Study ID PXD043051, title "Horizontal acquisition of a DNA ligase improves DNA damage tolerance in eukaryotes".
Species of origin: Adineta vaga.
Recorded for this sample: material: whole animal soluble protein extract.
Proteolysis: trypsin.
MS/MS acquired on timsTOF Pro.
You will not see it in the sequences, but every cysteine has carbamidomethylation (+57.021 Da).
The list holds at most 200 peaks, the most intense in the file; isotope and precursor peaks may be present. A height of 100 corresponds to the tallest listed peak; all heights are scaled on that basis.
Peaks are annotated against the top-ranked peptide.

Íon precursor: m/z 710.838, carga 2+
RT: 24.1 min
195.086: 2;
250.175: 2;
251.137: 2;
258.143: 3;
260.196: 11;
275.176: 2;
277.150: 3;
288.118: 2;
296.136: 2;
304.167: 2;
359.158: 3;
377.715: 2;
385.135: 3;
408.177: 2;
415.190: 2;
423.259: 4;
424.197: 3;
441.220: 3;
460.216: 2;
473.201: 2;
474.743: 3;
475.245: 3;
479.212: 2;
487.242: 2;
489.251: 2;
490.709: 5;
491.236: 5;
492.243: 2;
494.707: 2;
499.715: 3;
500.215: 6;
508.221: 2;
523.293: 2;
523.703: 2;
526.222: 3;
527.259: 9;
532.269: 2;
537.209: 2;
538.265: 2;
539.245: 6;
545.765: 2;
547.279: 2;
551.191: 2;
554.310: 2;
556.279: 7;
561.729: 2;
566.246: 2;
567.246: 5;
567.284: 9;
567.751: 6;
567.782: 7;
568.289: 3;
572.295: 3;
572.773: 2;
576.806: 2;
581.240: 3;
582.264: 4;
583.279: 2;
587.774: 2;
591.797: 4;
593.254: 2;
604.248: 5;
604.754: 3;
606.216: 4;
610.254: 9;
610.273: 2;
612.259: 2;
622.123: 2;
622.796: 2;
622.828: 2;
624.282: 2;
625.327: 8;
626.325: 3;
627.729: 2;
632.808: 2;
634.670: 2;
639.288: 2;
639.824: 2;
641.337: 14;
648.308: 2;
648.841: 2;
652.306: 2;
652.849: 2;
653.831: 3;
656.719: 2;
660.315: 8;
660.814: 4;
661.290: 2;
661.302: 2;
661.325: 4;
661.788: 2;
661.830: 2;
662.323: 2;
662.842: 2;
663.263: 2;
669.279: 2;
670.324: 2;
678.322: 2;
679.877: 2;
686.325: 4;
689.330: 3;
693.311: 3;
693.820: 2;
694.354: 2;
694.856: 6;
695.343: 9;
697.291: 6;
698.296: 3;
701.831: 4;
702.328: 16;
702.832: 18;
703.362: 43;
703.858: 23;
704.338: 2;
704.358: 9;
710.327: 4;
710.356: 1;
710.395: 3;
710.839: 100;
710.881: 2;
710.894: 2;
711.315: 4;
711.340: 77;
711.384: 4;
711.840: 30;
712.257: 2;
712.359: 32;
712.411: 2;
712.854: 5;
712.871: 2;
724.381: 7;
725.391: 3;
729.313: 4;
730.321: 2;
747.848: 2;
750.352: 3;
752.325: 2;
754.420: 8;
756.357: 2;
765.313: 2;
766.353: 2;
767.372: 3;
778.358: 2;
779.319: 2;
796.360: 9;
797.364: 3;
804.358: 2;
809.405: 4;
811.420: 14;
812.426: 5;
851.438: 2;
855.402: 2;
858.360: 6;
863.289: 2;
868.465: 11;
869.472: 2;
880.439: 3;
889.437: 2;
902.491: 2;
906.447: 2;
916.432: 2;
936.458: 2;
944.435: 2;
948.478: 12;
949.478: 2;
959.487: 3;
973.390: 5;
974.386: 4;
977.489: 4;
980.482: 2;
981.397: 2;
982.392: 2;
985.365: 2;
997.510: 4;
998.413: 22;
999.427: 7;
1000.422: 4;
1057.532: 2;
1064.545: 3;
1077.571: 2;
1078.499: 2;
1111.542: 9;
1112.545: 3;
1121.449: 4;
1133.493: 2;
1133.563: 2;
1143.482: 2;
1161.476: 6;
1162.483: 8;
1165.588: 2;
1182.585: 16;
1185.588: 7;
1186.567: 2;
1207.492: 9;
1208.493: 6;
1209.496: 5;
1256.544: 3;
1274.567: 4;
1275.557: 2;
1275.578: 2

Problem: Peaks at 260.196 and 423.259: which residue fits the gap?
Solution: The match is tyrosine (Y): gap 163.063, residue mass 163.063.

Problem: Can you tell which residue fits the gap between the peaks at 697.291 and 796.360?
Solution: They sit 99.069 apart, and that matches valine (V) (residue mass 99.068).

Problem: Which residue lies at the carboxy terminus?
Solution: Lysine (K)

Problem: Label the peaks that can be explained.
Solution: 260.196 (y2), 423.259 (y3), 625.327 (y5), 724.381 (y6), 811.420 (y7), 948.478 (y8), 474.743 (y8^2+), 1133.563 (y10), 567.284 (y10^2+), 660.315 (y12^2+), 288.118 (b3), 359.158 (b4), 473.201 (b5), 610.254 (b6), 697.291 (b7), 796.360 (b8), 998.413 (b10), 499.715 (b10^2+), 1161.476 (b11), 581.240 (b11^2+), 1274.567 (b12), 622.796 (y11-18^2+), 778.358 (b8-18), 779.319 (b8-17), 981.397 (b10-17), 490.709 (b10-18^2+), 1143.482 (b11-18), 1256.544 (b12-18), 582.264 (a6), 1133.493 (a11), 701.831 (precursor-18^2+), 702.328 (precursor-17^2+), 710.839 (precursor^2+), 479.212 (SDYI internal), 475.245 (y8^2+ M+1), 567.782 (y10^2+ M+1), 568.289 (y10^2+ M+2), 626.325 (y5 M+1), 660.814 (y12^2+ M+1), 698.296 (b7 M+1), 702.832 (precursor-17^2+ M+1), 725.391 (y6 M+1), 797.364 (b8 M+1), 812.426 (y7 M+1), 949.478 (y8 M+1), 982.392 (b10-17 M+1), 1162.483 (b11 M+1), 1275.578 (b12 M+1)

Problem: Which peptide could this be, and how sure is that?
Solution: TGEANHSVSDYIK (prob. 0.99)